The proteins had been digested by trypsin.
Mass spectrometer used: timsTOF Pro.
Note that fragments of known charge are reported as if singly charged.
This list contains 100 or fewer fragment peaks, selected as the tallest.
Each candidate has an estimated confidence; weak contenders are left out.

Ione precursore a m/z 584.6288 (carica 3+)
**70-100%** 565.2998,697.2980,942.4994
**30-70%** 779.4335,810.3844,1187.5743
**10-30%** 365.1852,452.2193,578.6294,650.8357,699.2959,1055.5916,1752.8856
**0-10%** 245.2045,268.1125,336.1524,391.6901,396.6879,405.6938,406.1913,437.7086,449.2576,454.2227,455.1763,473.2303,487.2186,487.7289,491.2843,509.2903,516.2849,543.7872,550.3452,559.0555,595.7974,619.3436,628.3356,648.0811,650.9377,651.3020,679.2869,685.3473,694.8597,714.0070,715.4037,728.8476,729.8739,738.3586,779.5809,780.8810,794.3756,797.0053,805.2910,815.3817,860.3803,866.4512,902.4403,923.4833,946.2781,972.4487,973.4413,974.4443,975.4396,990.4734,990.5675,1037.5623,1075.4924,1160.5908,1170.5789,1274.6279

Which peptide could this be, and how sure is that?
1) EHMGEILYK[hydroxyisobutyryl]LSSMK [fairly confident]

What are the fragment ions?
- y3, 365.1852
- b7-H2O 2+, 396.6879
- b7 2+, 405.6938
- y4, 452.2193
- b4, 455.1763
- b8 2+, 487.2186
- internal LYK[hydroxyisobutyryl], 491.2843
- y5, 565.2998
- prec-H2O 3+, 578.6294
- b10 2+, 650.8357
- b6-H2O, 679.2869
- b11-H2O 2+, 685.3473
- b6, 697.2980
- y6, 779.4335
- b13-H2O 2+, 794.3756
- b7, 810.3844
- y7, 942.4994
- b8, 973.4413
- b8 13C, 974.4443
- y8-H2O, 1037.5623
- y8, 1055.5916
- b9, 1187.5743